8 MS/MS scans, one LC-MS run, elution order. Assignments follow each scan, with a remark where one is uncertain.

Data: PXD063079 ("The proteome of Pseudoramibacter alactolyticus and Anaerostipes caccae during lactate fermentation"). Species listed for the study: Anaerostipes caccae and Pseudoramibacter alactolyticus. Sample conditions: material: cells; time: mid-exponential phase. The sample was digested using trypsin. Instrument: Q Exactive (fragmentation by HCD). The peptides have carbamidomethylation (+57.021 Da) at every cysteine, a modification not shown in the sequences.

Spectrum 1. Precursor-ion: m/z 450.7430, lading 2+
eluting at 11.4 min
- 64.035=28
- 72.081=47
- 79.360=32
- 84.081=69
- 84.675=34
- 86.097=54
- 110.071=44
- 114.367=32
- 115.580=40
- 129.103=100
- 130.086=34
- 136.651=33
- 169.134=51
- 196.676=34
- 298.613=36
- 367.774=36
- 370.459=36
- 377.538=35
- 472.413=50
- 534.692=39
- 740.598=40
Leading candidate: unknown

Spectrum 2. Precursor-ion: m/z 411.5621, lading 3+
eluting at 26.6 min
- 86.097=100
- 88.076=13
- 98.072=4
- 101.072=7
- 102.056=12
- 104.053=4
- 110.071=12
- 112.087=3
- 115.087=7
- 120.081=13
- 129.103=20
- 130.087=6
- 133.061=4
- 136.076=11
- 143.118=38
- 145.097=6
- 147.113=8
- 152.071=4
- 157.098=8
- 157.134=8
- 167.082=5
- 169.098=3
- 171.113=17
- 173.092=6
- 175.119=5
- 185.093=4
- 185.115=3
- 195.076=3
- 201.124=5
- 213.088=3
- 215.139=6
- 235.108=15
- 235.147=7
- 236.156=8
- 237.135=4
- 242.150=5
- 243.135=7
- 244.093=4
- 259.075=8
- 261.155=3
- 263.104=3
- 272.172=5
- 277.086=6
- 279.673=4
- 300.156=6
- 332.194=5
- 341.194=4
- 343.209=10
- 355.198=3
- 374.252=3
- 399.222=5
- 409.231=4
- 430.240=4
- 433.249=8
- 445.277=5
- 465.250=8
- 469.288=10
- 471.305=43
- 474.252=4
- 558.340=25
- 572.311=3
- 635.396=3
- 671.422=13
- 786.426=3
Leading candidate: not identified

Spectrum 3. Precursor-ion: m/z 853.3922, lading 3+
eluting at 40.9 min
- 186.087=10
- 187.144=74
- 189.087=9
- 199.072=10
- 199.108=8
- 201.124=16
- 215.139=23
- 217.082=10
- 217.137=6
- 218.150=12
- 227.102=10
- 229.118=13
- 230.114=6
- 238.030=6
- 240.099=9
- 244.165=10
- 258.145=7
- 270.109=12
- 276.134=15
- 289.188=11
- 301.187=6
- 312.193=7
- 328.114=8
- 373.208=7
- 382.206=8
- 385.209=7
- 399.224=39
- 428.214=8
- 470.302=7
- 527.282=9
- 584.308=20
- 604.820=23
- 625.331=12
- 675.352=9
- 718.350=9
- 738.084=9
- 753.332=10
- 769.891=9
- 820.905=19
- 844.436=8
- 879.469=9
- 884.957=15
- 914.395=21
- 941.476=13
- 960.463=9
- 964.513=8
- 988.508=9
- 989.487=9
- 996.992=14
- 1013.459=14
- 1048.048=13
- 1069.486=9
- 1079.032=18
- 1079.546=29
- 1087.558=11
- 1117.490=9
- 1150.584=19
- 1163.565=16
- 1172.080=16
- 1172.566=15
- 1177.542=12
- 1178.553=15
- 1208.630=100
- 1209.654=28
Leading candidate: unknown

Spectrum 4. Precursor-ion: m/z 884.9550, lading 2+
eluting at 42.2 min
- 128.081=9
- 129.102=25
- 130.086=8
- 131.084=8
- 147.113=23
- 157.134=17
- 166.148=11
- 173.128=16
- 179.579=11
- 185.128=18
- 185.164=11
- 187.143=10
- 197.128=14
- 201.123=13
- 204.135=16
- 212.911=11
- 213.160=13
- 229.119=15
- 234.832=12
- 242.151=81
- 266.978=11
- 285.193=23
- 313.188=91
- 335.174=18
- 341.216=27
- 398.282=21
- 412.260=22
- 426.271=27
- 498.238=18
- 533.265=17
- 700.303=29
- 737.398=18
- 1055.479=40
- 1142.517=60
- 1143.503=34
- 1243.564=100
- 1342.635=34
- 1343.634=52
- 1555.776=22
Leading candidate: no confident match

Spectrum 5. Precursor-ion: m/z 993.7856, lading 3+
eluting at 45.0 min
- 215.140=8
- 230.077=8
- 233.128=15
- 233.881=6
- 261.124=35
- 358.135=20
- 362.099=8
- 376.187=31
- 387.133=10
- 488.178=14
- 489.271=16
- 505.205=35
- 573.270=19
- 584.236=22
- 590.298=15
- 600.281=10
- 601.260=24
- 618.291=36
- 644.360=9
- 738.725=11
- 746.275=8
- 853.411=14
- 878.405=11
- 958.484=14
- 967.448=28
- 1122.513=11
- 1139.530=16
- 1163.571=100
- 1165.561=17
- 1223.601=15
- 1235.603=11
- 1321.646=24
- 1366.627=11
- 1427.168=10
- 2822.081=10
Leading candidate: none found

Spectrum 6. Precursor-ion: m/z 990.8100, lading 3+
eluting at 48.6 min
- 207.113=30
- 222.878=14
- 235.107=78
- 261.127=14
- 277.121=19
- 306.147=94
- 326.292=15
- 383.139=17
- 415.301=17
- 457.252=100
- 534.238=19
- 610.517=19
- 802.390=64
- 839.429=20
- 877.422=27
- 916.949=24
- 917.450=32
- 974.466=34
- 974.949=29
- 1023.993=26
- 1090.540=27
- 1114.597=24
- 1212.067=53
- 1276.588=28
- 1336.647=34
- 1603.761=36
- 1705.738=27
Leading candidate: unassigned

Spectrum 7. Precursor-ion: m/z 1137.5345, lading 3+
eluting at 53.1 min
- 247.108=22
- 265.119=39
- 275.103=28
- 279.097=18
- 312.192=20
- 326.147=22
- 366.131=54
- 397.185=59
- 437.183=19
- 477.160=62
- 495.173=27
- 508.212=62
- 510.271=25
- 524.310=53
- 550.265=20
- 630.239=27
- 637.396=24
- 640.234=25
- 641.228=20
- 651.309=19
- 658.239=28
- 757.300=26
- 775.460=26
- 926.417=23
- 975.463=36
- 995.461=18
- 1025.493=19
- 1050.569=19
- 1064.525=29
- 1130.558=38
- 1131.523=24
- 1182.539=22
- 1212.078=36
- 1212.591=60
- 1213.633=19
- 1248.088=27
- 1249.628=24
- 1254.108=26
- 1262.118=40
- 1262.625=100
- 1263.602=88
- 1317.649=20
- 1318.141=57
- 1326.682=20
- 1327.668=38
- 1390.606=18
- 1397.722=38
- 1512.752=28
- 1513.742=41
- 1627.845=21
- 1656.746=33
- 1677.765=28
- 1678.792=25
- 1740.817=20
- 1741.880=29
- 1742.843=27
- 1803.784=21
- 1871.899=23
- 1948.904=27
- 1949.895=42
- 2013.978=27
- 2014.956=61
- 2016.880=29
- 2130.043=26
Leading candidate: unassigned

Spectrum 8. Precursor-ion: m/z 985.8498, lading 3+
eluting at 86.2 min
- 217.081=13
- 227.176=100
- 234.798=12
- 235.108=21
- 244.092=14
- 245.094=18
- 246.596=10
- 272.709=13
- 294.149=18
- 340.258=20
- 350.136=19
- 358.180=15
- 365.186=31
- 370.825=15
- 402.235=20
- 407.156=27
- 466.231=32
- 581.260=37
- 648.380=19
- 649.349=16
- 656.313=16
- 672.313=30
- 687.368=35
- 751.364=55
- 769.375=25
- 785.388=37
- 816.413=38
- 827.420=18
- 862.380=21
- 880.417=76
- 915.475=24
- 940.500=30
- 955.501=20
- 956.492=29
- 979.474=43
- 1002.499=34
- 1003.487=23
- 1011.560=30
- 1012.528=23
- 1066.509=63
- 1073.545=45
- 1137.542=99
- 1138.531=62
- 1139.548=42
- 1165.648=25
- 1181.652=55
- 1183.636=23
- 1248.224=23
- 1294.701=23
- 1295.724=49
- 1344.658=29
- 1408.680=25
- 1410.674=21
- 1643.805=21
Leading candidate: not identified